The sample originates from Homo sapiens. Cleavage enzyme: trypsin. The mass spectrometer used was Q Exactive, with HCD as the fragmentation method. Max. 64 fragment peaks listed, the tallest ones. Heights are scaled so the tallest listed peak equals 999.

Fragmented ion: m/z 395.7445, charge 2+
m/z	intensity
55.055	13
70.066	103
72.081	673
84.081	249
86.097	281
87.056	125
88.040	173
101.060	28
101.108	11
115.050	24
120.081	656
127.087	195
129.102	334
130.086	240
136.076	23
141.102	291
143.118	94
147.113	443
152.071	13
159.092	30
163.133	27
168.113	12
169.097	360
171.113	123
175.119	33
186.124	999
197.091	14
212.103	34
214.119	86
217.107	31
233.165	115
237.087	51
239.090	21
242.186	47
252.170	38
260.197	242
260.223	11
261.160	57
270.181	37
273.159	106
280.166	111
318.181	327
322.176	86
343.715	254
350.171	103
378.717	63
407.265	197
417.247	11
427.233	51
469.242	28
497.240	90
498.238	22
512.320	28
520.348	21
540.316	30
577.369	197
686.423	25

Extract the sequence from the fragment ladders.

Precursor m/z = 395.7445, charge = 2+, neutral mass = 789.474 Da.

The y ladder begins at 19.018 (water plus a proton) and is read from the C-terminus:
y1 147.113: +128.095 = K
y2 260.197: +113.084 = L/I
y3 407.265: +147.068 = F
y4 520.348: +113.083 = L/I
y5 577.369: +57.021 = G
Between the last y ion and the whole peptide (MH+): 213.11 = a gap, perhaps G + R, or N + V

These steps get as far as {213.11}GLFLK, leaving the gaps open. Mass does not tell L from I, so L stands for either.

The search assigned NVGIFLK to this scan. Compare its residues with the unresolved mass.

NV weighs 213.111, for the gap of 213.11.
Total: 789.475 Da calculated, 789.474 Da from the precursor.

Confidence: firm, 99%
Peak annotations:
147.11,y1
260.20,y2
407.27,y3
520.35,y4
577.37,y5
214.12,b2
129.10,y1-H2O
130.09,y1-NH3
242.19,y2-H2O
197.09,b2-NH3
87.06,a1
186.12,a2
143.12,internal GI-CO
171.11,internal GI
233.17,internal IF-CO
261.16,internal IF
270.18,internal VGI
318.18,internal GIF
417.25,internal VGIF
72.08,V immonium
84.08,K-NH3 immonium
86.10,L/I immonium
101.11,K immonium
120.08,F immonium